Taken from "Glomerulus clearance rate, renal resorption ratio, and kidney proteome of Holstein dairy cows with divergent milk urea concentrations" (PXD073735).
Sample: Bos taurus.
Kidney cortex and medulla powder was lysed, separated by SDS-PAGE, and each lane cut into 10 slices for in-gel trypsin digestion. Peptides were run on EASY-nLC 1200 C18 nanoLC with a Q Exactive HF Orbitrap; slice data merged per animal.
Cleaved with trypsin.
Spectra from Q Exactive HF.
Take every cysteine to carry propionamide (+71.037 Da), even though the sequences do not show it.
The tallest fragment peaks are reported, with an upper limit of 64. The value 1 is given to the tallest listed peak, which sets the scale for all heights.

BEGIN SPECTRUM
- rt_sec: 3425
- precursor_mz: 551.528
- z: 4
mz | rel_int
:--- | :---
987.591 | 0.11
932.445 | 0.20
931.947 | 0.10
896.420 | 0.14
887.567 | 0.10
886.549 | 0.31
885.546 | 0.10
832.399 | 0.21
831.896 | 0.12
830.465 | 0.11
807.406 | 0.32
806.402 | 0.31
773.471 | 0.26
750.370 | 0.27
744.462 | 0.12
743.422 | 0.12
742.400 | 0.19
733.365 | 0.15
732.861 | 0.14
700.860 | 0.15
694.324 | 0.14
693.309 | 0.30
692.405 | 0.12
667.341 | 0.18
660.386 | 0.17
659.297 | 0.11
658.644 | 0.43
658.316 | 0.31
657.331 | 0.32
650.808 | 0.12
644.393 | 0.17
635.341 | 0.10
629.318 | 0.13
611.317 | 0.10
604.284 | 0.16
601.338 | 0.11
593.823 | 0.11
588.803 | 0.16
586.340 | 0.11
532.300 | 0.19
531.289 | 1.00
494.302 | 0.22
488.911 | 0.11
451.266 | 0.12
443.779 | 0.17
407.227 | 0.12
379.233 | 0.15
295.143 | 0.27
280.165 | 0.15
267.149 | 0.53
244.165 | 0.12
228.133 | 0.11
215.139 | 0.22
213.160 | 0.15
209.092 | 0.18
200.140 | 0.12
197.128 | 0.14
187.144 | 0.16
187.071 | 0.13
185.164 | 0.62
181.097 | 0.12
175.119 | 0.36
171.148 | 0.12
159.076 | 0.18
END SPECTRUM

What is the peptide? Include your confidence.
1) LVQAEYWHDPIREDIYR	99%

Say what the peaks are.
175.119 (y1), 185.164 (a2), 213.160 (b2), 451.266 (y3), 531.289 (y8 2+), 588.803 (y9 2+), 611.317 (PIRED internal), 657.331 (y10 2+), 750.370 (y11 2+), 831.896 (y12 2+), 832.399 (y12 2+ M+1), 896.420 (y13 2+), 931.947 (y14 2+), 932.445 (y14 2+ M+1)

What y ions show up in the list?
y1, y3, y8, y9, y10, y11, y12, y13 and y14.